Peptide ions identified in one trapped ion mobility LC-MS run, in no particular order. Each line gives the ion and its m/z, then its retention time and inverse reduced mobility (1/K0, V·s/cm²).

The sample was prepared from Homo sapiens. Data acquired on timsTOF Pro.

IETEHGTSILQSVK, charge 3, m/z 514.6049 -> 1/K0 0.788, RT 40.2 min
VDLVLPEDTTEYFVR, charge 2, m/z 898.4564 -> 1/K0 1.134, RT 83.8 min
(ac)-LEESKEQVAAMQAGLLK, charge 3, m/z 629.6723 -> 1/K0 0.944, RT 50.5 min
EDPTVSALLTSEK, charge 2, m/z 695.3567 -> 1/K0 1.003, RT 58.1 min
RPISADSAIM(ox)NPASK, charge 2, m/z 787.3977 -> 1/K0 1.033, RT 30.2 min
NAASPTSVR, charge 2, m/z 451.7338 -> 1/K0 0.799, RT 14.0 min
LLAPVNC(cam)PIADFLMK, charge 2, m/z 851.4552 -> 1/K0 1.081, RT 95.8 min
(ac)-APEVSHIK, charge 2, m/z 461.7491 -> 1/K0 0.809, RT 31.2 min
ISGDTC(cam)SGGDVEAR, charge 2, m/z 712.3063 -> 1/K0 0.969, RT 22.9 min
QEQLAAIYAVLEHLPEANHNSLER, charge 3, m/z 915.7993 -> 1/K0 1.102, RT 87.9 min
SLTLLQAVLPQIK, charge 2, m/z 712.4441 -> 1/K0 0.991, RT 95.1 min
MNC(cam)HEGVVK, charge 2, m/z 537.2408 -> 1/K0 0.855, RT 10.2 min
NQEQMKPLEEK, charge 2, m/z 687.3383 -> 1/K0 0.984, RT 21.0 min
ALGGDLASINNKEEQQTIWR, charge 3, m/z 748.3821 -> 1/K0 0.968, RT 59.4 min
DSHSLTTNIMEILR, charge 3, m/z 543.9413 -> 1/K0 0.812, RT 80.1 min
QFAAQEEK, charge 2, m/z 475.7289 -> 1/K0 0.832, RT 15.3 min
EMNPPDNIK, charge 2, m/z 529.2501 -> 1/K0 0.860, RT 30.2 min
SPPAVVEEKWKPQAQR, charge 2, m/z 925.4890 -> 1/K0 1.201, RT 73.1 min
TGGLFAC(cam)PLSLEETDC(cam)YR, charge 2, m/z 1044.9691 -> 1/K0 1.187, RT 77.8 min
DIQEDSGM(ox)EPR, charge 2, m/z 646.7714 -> 1/K0 0.912, RT 23.7 min
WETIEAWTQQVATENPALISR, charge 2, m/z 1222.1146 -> 1/K0 1.274, RT 91.1 min
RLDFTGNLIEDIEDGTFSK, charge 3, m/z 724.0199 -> 1/K0 0.871, RT 93.9 min
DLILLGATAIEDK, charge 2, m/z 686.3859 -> 1/K0 1.015, RT 80.8 min
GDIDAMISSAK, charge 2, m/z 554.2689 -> 1/K0 0.905, RT 47.6 min
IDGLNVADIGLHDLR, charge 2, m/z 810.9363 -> 1/K0 1.148, RT 72.4 min
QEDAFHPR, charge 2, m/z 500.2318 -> 1/K0 0.845, RT 15.6 min
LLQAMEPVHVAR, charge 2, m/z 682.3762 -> 1/K0 1.008, RT 44.4 min
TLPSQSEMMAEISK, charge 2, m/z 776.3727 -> 1/K0 1.031, RT 57.9 min
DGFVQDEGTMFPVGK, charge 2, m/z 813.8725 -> 1/K0 1.058, RT 68.6 min
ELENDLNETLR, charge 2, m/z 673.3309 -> 1/K0 0.965, RT 48.3 min
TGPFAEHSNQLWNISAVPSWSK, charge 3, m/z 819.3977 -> 1/K0 0.935, RT 76.6 min
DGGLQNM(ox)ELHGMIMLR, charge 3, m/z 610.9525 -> 1/K0 0.856, RT 63.2 min
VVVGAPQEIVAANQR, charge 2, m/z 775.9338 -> 1/K0 1.027, RT 49.2 min
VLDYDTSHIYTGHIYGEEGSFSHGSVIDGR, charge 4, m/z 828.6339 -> 1/K0 1.065, RT 61.1 min
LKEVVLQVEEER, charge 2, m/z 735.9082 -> 1/K0 1.040, RT 43.3 min
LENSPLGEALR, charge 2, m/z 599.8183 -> 1/K0 0.923, RT 48.7 min
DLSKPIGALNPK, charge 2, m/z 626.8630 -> 1/K0 0.995, RT 41.5 min
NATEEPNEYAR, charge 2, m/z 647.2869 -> 1/K0 0.942, RT 22.7 min
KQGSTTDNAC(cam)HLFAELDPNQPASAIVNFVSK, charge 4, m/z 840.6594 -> 1/K0 0.942, RT 86.9 min
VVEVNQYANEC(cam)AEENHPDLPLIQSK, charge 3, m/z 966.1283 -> 1/K0 1.014, RT 62.2 min
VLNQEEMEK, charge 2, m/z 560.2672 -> 1/K0 0.887, RT 24.7 min
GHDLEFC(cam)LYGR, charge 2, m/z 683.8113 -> 1/K0 0.977, RT 51.7 min
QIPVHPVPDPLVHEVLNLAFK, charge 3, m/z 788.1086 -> 1/K0 0.946, RT 92.1 min
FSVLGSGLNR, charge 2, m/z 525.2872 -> 1/K0 0.878, RT 51.1 min
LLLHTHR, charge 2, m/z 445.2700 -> 1/K0 0.807, RT 10.5 min
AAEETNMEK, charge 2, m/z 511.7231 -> 1/K0 0.830, RT 8.2 min
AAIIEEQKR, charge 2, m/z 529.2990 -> 1/K0 0.872, RT 16.2 min
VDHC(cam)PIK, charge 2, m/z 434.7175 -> 1/K0 0.796, RT 8.8 min
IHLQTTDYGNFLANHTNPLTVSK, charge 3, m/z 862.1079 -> 1/K0 1.016, RT 65.8 min
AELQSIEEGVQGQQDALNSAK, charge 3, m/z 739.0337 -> 1/K0 1.008, RT 57.4 min
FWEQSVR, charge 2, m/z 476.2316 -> 1/K0 0.835, RT 35.8 min
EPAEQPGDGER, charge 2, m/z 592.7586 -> 1/K0 0.873, RT 15.0 min